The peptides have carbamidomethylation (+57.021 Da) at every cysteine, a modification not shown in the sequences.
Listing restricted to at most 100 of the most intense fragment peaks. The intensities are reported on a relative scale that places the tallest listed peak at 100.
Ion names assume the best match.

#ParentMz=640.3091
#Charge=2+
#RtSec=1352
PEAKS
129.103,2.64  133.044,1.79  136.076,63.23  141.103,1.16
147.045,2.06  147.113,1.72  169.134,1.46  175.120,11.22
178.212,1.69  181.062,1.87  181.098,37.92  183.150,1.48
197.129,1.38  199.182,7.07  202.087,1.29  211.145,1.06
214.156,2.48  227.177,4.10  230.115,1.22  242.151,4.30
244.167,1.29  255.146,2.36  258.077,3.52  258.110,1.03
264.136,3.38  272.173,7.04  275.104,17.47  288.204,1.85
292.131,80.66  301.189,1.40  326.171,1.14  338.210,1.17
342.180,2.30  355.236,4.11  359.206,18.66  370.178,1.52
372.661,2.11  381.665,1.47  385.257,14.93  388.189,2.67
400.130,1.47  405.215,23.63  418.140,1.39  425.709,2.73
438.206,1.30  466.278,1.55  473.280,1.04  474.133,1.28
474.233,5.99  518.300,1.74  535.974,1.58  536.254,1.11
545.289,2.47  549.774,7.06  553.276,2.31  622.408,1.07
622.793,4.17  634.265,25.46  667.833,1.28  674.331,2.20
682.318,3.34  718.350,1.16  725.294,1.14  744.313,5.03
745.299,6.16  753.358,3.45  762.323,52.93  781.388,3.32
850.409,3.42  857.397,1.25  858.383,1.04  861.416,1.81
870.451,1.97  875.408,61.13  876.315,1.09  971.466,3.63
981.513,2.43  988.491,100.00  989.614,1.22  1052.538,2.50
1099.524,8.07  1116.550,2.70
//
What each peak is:
175.120 → y1 +R
272.173 → y2 +P
359.206 → y3 +S
474.233 → y4 +D
634.265 → y5 +C
762.323 → y6 +Q
381.665 → y6^2
875.408 → y7 +L
438.206 → y7^2
988.491 → y8 +L
1116.550 → y9 +Q
292.131 → b2 +YQ
405.215 → b3 +L
518.300 → b4 +L
255.146 → y2-NH3
342.180 → y3-NH3
744.313 → y6-H2O
745.299 → y6-NH3
372.661 → y6-H2O^2
857.397 → y7-H2O
858.383 → y7-NH3
971.466 → y8-NH3
1099.524 → y9-NH3
549.774 → y9-H2O^2
275.104 → b2-NH3
388.189 → b3-NH3
264.136 → a2
199.182 → internal-LL-CO
214.156 → internal-QL-CO
227.177 → internal-LL
242.151 → internal-QL
355.236 → internal-QLL
133.044 → immonium C(cam)
136.076 → immonium Y
Likeliest peptide: YQLLQCDSPR, 0.99
Elemental formula: C54H86N16O18S; Error: +0.8 ppm; Intensity explained: 80%; Bonds covered: 9 of 9; Species: Homo sapiens; Specificity: one end was not made by the enzyme

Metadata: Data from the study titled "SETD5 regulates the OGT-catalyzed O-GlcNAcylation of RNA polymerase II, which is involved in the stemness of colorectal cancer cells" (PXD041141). Taxon: Homo sapiens. The protease used was trypsin. The peptide ions were fragmented by HCD; the mass spectrometer was Orbitrap Fusion Lumos.